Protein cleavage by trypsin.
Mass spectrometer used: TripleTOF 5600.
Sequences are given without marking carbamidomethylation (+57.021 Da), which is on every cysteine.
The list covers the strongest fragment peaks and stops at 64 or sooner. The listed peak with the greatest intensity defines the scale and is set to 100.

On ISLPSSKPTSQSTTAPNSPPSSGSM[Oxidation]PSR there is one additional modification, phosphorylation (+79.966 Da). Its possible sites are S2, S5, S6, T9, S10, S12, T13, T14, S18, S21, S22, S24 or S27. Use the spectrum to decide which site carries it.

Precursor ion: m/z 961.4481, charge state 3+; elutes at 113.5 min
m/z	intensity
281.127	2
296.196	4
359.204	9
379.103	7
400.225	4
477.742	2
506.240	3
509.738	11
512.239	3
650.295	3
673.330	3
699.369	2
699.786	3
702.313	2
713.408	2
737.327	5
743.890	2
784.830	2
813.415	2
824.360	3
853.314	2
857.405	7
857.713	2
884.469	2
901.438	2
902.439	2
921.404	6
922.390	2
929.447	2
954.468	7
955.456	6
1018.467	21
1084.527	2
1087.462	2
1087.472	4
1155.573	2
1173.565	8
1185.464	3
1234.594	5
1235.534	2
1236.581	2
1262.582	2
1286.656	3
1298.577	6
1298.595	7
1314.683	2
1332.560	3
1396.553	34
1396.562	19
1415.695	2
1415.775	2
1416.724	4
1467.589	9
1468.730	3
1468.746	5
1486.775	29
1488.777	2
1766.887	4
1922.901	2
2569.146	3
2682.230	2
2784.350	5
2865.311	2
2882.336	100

The evidence from y10++ at 509.738, y9 at 921.404 and y10 at 1018.467 fits S18 and not S21. Fits S18, not T14: y13 at 1396.553, y14 at 1467.589 and b15 at 1486.775. The ions y10++ at 509.738, y9 at 921.404 and y10 at 1018.467 fit S18 and not S22. The peptide is ISLPSSKPTSQSTTAPNS[Phospho]PPSSGSM[Oxidation]PSR, with the modification on S18.

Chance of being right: 0.99
Fragment annotation:
m/z 2882.336: precursor
m/z 1396.553: y13
m/z 1486.775: b15
m/z 1018.467: y10
m/z 509.738: y10++
m/z 359.204: y3
m/z 1467.589: y14
m/z 954.468: y10-CH4SO
m/z 379.103: int PNS[Phospho]
m/z 921.404: y9
m/z 955.456: precursor-H2O+++
m/z 1298.577: y13-H3PO4
m/z 1468.746: b15-H2O
m/z 737.327: y7
m/z 296.196: b3-H2O
m/z 1766.887: b18-H3PO4
m/z 1087.472: y11-H3PO4
m/z 1185.464: y11
m/z 673.330: y7-CH4SO
m/z 824.360: y8
m/z 650.295: y6
m/z 1332.560: y13-CH4SO
m/z 506.240: y4
m/z 2569.146: y25
m/z 713.408: b7
m/z 1262.582: b25++
m/z 743.890: b15++
m/z 699.369: b14-H2O++
m/z 2682.230: y26
m/z 784.830: y15++
m/z 1314.683: b13